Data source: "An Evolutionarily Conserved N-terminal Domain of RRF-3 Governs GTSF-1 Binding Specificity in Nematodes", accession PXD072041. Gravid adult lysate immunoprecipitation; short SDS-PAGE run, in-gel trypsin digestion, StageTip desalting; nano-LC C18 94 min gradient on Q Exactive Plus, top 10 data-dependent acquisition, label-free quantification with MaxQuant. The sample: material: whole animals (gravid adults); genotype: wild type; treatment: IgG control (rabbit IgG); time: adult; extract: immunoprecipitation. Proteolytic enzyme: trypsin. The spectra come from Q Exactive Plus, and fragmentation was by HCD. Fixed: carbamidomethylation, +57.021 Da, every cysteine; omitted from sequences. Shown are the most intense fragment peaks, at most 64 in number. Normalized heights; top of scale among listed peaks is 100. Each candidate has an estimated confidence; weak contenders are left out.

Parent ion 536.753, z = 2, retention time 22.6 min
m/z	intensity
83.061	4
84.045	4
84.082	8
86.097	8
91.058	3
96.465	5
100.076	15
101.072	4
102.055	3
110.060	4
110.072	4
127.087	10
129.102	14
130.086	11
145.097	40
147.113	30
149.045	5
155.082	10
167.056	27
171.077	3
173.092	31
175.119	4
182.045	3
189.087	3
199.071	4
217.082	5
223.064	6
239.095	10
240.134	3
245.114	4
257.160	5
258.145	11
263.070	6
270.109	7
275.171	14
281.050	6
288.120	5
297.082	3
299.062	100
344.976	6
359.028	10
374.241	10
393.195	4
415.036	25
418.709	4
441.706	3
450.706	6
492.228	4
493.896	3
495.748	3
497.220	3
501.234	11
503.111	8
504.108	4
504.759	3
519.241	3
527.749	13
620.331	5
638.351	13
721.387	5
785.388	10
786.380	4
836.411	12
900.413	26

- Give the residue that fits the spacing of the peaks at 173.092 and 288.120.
  The residue mass of aspartate (D) is 115.027, which matches the gap of 115.028.

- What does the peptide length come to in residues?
  A total of 9 residues.

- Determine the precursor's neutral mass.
  1071.491 Da, the result of (m/z minus 1.00728) times 2.

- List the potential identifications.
  ATDM[Oxidation]TYVQK (confidence 99%)

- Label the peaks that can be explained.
  a2: 145.097
b2: 173.092
y1: 147.113
y7: 900.413
y2: 275.171
y1-H2O: 129.102
y5: 638.351
precursor-H2O(2+): 527.749
y7-CH4SO: 836.411
y2-NH3: 258.145
y8(2+): 501.234
y1-NH3: 130.086
b2-H2O: 155.082
y3: 374.241
y6: 785.388
imm K-NH3: 84.082
b3-H2O: 270.109
y7(2+): 450.706
internal DM[Oxidation]: 263.070
internal TD: 217.082
b3: 288.120
y2-H2O: 257.160
y6-CH4SO: 721.387
y7-CH4SO(2+): 418.709
imm Q: 101.072
internal TD-H2O: 199.071
y8-H2O(2+): 492.228
imm Q-NH3: 84.045
y6(2+): 393.195
y7-H2O(2+): 441.706
internal TD-CO: 189.087

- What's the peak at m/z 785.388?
  The peak at m/z 785.388 is assigned to y6, which represents the last 6 residues (MTYVQK), charge 1+.

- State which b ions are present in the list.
  b2 and b3.